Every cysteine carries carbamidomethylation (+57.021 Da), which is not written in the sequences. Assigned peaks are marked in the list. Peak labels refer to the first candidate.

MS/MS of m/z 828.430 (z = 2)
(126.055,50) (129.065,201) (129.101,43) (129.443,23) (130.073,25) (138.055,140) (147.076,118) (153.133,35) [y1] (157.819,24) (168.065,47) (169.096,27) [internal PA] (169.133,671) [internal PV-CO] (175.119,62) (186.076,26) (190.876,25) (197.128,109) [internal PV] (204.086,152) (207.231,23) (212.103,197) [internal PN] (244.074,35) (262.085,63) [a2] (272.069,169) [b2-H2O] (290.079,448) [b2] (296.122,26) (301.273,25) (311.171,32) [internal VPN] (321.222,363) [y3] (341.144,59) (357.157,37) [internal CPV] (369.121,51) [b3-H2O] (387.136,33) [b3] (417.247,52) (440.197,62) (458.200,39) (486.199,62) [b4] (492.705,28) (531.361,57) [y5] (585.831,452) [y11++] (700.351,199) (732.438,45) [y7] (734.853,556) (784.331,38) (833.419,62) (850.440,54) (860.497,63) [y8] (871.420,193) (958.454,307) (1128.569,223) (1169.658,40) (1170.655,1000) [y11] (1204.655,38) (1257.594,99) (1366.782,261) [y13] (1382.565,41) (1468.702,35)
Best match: ECPVPNVQNSPIPAK(+6.02) (confidence 99%)
Formula: C65[13C]6H116N20O23S | Monoisotopic mass: 1654.8444 Da | Explained intensity: 57% | Bond coverage: 8 of 14 | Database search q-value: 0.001 | Source protein: AP2-associated protein kinase 1 (Aak1, Q3UHJ0) | Taxon: Mus musculus

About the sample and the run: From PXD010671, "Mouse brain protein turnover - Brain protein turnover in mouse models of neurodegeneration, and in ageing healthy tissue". Sample organism: Mus musculus. Conditions of this sample: medium: heavy lysine (13C6-lysine) diet. Digestion was done with trypsin. Setup: Q Exactive, HCD.